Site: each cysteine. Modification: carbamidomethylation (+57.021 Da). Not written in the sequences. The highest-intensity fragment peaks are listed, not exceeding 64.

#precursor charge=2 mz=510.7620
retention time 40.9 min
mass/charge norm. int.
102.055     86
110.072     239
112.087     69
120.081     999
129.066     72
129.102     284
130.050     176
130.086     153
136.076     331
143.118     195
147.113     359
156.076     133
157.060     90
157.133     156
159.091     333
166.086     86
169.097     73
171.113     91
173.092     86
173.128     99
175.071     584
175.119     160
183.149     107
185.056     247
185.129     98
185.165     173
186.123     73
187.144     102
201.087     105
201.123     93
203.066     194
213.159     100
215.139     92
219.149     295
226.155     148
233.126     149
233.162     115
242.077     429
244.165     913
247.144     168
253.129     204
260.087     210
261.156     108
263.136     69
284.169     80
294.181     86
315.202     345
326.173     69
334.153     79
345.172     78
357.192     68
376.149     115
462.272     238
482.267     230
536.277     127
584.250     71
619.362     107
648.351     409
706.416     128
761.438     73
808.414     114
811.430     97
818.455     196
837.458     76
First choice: DSGLWFAPK (prob. 99%)
Mods: none
Calculated monoisotopic mass: 1019.5076 Da
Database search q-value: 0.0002
Peak assignments: 120.081: Imm-F, 129.102: y1-H2O, 130.086: y1-NH3, 143.118: int(GL-CO), 147.113: y1, 159.091: Imm-W, 169.097: int(AP), 171.113: int(GL), 175.071: a2, 185.056: b2-H2O, 203.066: b2, 226.155: y2-H2O, 242.077: b3-H2O, 244.165: y2, 260.087: b3, 315.202: y3, 334.153: int(WF), 357.192: int(GLW), 462.272: y4, 648.351: y5, 761.438: y6, 818.455: y7

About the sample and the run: The specimen is from Arabidopsis thaliana. Experimental condition: material: anthers; time: flower stage 12-15; genotype: wild type; extract: anti-FLAG immunoprecipitation. Protease: trypsin. These are HCD spectra acquired on LTQ.